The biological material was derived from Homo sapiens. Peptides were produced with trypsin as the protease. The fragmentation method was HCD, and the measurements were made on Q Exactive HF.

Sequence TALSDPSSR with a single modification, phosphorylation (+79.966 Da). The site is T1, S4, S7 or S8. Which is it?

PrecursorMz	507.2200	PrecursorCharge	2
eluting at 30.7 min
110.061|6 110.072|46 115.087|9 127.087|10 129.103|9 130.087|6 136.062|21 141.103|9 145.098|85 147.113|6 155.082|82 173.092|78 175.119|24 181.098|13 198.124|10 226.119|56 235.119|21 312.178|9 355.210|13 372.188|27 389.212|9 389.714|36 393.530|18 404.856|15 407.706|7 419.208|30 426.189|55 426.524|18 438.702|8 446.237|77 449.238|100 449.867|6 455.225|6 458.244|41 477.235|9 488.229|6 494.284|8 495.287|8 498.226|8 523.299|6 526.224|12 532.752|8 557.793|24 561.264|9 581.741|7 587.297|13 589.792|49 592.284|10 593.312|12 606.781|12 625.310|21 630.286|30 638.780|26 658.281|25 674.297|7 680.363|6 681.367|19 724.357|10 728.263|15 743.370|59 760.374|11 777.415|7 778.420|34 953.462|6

Checked against b(2) at 173.092 and y(6) at 728.263: S4 fits, no fit for T1. Putting the modification on S4 matches y(4) at 446.237 and y(5) at 561.264; putting it on S7 does not. What is seen for y(4) at 446.237 and y(5) at 561.264 fits S4 and does not fit S8. TALS[Phospho]DPSSR, modified at S4.

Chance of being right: 0.99
Interpreted peaks: a(2) 145.098; b(2)-H2O 155.082; b(2) 173.092; y(1) 175.119; y(7)-H3PO4++ 372.188; y(8)-H3PO4++ 407.706; y(4) 446.237; y(5) 561.264; y(6)-H3PO4 630.286; y(6) 728.263; y(7)-H3PO4 743.370